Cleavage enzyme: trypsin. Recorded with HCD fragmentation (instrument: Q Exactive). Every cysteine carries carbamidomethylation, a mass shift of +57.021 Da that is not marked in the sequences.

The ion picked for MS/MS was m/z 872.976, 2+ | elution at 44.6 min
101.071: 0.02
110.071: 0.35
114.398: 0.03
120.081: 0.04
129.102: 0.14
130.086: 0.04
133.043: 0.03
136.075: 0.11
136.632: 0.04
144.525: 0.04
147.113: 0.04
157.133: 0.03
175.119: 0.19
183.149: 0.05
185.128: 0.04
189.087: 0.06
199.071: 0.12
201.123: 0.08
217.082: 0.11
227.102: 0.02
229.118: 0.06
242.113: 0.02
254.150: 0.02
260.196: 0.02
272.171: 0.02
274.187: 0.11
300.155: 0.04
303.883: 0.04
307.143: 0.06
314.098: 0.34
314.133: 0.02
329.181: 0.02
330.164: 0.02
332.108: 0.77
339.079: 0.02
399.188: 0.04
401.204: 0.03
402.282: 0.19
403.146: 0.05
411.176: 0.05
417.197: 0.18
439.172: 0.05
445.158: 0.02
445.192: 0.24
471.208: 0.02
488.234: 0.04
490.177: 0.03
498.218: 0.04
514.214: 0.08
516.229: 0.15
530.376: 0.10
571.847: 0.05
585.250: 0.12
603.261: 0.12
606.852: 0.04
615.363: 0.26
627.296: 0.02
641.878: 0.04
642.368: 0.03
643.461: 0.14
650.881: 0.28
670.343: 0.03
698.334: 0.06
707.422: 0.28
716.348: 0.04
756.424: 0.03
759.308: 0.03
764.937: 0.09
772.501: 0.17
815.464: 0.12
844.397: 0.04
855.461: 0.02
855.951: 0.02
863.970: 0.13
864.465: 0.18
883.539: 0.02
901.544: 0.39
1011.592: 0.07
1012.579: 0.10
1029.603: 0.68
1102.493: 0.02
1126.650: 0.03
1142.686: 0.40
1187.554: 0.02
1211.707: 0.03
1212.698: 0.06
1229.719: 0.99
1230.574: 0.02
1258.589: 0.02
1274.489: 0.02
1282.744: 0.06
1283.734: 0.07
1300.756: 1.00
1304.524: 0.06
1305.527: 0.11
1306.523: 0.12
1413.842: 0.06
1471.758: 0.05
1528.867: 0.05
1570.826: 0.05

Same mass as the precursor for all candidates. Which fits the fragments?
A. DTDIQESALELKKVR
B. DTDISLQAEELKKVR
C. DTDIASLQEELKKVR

Choice C, DTDIASLQEELKKVR.

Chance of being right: 0.99
Interpreted peaks: imm(Q) = 101.071, int(IA-CO) = 157.133, y1 = 175.119, int(IA) = 185.128, a2 = 189.087, b2-H2O = 199.071, int(SL) = 201.123, b2 = 217.082, int(DI) = 229.118, y2 = 274.187, int(DIA) = 300.155, b3-H2O = 314.098, int(SLQ) = 329.181, int(TDI) = 330.164, b3 = 332.108, int(TDIA) = 401.204, y3 = 402.282, a4 = 417.197, b4 = 445.192, a5 = 488.234, b5-H2O = 498.218, b5 = 516.229, y4 = 530.376, y9++ = 571.847, b6-H2O = 585.250, b6 = 603.261, y10-NH3++ = 606.852, y10++ = 615.363, y11-H2O++ = 641.878, y11-NH3++ = 642.368, y5 = 643.461, y11++ = 650.881, b7-H2O = 698.334, y12++ = 707.422, b7 = 716.348, y13-NH3++ = 756.424, y13++ = 764.937, y6 = 772.501, y14++ = 815.464, b8 = 844.397, precursor-H2O++ = 863.970, precursor-NH3++ = 864.465, y7-H2O = 883.539, y7 = 901.544, y8-H2O = 1011.592, y8-NH3 = 1012.579, y8 = 1029.603, b10 = 1102.493, y9 = 1142.686, y10-H2O = 1211.707, y10-NH3 = 1212.698, y10 = 1229.719, y11-H2O = 1282.744, y11-NH3 = 1283.734, y11 = 1300.756, y12 = 1413.842, b13 = 1471.758, y13 = 1528.867, b14 = 1570.826